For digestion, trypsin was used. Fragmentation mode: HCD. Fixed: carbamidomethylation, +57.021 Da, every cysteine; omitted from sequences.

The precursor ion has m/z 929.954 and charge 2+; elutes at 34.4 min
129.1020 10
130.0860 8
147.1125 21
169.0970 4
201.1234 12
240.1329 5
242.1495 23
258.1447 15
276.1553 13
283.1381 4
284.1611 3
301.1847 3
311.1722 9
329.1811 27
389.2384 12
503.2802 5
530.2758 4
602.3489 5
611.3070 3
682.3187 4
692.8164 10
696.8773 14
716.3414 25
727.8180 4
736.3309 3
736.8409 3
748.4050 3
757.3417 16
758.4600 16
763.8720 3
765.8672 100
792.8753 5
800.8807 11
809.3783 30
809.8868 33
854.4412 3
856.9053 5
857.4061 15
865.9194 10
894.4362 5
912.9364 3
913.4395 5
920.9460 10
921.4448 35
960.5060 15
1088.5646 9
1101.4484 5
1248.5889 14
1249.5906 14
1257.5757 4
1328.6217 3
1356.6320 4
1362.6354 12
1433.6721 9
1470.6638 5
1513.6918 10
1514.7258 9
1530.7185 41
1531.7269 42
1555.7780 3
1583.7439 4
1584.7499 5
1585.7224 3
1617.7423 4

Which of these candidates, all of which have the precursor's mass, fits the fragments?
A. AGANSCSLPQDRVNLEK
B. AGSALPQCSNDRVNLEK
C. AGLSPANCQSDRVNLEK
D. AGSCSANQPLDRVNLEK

The answer is C, AGLSPANCQSDRVNLEK. The b and y ion matches total 14 for A, 15 for B, 26 for C and 14 for D.

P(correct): 99%
Ion assignments:
765.8672 → y13^2
1531.7269 → y13 M+1
1530.7185 → y13
921.4448 → precursor-NH3^2
809.8868 → y14^2 M+1
809.3783 → y14^2
329.1811 → b4
242.1495 → b3
147.1125 → y1
757.3417 → y13-NH3^2
758.4600 → y6
857.4061 → y15-NH3^2
258.1447 → y2-H2O
960.5060 → y8
1249.5906 → y10 M+1
1248.5889 → y10
276.1553 → y2
201.1234 → LS internal
389.2384 → y3
1362.6354 → y11
800.8807 → y14-NH3^2
920.9460 → precursor-H2O^2
129.1020 → y1-H2O
865.9194 → y15^2
1513.6918 → y13-NH3
311.1722 → b4-H2O
1433.6721 → y12
1088.5646 → y9
130.0860 → y1-NH3
602.3489 → y5
856.9053 → b16^2
503.2802 → y4
1470.6638 → b14
894.4362 → y16^2
1584.7499 → b15 M+1
1101.4484 → b11
1356.6320 → b13
1583.7439 → b15
169.0970 → PA internal
283.1381 → PAN internal
1617.7423 → y14
1257.5757 → b12
611.3070 → b7
301.1847 → a4